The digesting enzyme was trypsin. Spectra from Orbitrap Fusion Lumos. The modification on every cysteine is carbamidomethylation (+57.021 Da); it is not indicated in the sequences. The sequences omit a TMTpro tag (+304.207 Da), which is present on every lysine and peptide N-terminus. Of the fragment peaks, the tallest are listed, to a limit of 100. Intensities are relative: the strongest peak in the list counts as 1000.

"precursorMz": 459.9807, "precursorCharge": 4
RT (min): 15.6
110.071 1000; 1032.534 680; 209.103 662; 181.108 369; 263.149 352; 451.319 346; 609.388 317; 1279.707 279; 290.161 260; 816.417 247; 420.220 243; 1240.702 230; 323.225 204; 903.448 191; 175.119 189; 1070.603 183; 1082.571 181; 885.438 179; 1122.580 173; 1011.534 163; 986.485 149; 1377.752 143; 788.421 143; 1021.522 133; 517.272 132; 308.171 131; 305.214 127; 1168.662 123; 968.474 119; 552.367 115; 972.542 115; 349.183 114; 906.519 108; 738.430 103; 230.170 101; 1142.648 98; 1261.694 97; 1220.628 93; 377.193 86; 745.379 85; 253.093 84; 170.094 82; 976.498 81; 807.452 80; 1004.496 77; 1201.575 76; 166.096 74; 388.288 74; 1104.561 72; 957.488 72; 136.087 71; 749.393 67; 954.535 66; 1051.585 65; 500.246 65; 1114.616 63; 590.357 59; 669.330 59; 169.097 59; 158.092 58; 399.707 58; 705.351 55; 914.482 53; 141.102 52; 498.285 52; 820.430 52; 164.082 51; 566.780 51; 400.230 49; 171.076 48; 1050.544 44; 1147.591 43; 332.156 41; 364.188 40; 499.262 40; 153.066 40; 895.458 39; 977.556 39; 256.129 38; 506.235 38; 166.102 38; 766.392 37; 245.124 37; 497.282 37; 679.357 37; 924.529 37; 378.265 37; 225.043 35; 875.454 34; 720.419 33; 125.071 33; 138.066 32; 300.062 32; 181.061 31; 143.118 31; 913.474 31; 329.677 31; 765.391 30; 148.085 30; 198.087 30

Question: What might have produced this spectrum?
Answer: HDTSASTQSTPASSR
How sure: 0.99

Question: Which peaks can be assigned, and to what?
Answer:
mz,ion
110.07,immonium H
158.09,y1-NH3
175.12,y1
245.12,y2-NH3
256.13,int(PAS)
305.21,intact tag
329.68,b3^2+
332.16,y3-NH3
349.18,y3
364.19,b4-H2O^2+
399.71,b5-H2O^2+
420.22,y4
499.26,y5-H2O
500.25,y5-NH3
517.27,y5
566.78,b8^2+
705.35,y7
745.38,b4
788.42,a5
816.42,b5
875.45,a6
885.44,b6-H2O
903.45,b6
976.50,a7
986.49,b7-H2O
1004.50,b7
1201.58,b9-H2O

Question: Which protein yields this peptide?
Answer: Spectrin beta chain, non-erythrocytic 1 (Sptbn1, Q62261), residues 2310 to 2324.

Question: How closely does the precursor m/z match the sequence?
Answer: Against the calculated m/z of 459.9806, the error is +0.1 ppm.

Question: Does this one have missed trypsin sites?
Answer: No site was missed.